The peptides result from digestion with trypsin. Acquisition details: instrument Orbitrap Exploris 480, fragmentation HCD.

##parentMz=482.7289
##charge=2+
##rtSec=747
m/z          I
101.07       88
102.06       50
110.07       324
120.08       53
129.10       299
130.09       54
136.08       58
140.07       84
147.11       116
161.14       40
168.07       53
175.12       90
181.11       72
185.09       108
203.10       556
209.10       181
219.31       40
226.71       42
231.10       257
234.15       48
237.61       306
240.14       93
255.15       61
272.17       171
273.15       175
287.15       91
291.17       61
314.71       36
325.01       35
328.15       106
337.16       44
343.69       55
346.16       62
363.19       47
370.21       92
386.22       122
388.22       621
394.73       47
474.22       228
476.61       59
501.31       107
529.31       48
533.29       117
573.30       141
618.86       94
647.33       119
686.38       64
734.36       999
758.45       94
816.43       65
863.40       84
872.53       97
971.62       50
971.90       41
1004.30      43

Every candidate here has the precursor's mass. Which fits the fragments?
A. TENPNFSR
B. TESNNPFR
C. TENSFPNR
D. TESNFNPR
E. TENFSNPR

Select D (TESNFNPR). The b and y ions that match come to 4 for A, 6 for B, 6 for C, 8 for D and 6 for E.

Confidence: 0.99
Labelled peaks: 175.12 is y1, 272.17 is y2, 386.22 is y3, 533.29 is y4, 647.33 is y5, 734.36 is y6, 863.40 is y7, 231.10 is b2, 255.15 is y2-NH3, 203.10 is a2, 474.22 is p-NH3(2+), 102.06 is Imm-E, 120.08 is Imm-F
Probable co-eluting peptide: HAHQVLEKIPGSK, charge 3, m/z 481.94; its peaks: 147.11 is y1, 209.10 is b2, 234.15 is y2, 291.17 is y3, 346.16 is b3, 388.22 is y4, 501.31 is y5, 573.30 is b5, 686.38 is b6, 758.45 is y7